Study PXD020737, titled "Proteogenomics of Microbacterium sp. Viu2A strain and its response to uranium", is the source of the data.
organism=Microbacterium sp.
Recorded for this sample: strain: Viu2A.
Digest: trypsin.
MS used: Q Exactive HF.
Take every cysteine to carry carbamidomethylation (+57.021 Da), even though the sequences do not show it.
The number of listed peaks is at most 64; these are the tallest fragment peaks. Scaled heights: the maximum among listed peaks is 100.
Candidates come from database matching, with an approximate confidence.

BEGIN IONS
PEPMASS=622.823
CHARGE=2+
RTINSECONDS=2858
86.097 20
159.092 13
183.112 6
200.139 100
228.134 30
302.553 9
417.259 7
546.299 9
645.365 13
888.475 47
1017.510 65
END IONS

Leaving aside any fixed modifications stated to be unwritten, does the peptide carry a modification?
No reportable modification.

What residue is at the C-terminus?
Residue: arginine (R).

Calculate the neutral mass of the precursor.
1243.631 Da, where the mass equals 2 times (m/z − 1.00728).

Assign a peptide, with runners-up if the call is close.
#1 NIEGWVEKNR, probability 99%

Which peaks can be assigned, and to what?
200.14	a2
1017.51	y8
888.48	y7
228.13	b2
86.10	imm L/I
159.09	imm W
645.37	y5
546.30	y4
417.26	y3

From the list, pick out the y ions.
y3, y4, y5, y7 and y8.

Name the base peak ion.
The ion a2 accounts for m/z 200.139: the first 2 residues (NI), charge 1+, minus CO.

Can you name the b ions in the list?
b2.

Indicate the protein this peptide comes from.
Bifunctional protein GlmU (glmU, A0A147EUZ2, Microbacterium testaceum), residues 451 to 460 (shared; other genes: 1).